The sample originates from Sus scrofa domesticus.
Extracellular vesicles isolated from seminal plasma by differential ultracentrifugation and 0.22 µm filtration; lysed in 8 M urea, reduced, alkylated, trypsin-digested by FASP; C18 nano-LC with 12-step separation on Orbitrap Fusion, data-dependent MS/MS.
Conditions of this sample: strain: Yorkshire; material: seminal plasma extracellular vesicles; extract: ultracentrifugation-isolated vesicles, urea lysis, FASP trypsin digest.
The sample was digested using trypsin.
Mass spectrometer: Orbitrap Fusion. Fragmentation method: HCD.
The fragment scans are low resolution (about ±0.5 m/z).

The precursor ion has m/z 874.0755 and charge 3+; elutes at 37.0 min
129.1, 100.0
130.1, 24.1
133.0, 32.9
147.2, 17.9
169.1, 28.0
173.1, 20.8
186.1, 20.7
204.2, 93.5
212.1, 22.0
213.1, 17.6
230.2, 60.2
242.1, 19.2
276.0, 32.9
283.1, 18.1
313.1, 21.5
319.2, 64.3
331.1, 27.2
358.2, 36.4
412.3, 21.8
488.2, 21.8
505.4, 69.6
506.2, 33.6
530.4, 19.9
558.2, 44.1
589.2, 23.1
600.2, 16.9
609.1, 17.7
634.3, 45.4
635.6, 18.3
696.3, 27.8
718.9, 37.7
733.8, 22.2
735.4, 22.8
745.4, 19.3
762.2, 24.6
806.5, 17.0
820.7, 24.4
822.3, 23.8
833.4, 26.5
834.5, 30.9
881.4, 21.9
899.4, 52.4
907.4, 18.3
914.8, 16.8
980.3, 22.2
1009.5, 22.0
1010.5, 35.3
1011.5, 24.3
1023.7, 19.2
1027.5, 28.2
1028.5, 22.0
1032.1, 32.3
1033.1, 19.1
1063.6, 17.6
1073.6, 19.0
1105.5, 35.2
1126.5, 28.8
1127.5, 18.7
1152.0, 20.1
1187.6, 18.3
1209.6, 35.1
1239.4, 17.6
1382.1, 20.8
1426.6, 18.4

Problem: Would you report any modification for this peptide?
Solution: Yes. Present: carbamidomethylation on C6.

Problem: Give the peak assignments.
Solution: 147.2 is y1; 204.2 is y2; 319.2 is y3; 505.4 is y4; 634.3 is y5; 899.4 is y7; 1027.5 is y8; 1126.5 is y9; 1032.1 is y17++; 230.2 is b2; 358.2 is b3; 558.2 is b5; 833.4 is b7; 1152.0 is b19++; 806.5 is b20+++; 129.1 is y1-H2O; 186.1 is y2-H2O; 488.2 is y4-NH3; 745.4 is y6-NH3; 881.4 is y7-H2O; 1009.5 is y8-H2O; 1010.5 is y8-NH3; 212.1 is b2-H2O; 530.4 is a5; 1011.5 is y8-NH3 isotope; 1028.5 is y8 isotope; 1127.5 is y9 isotope

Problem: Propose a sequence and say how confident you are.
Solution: KTQTVC[Carbamidomethyl]DFTNGELVQHQEWDGK
Posterior probability: 99%

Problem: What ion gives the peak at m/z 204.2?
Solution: For m/z 204.2, the assignment is y2: the last 2 residues (GK), charge 1+.

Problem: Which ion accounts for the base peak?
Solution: m/z 129.1 is labelled y1-H2O, which refers to the last residue (K), charge 1+ after loss of water.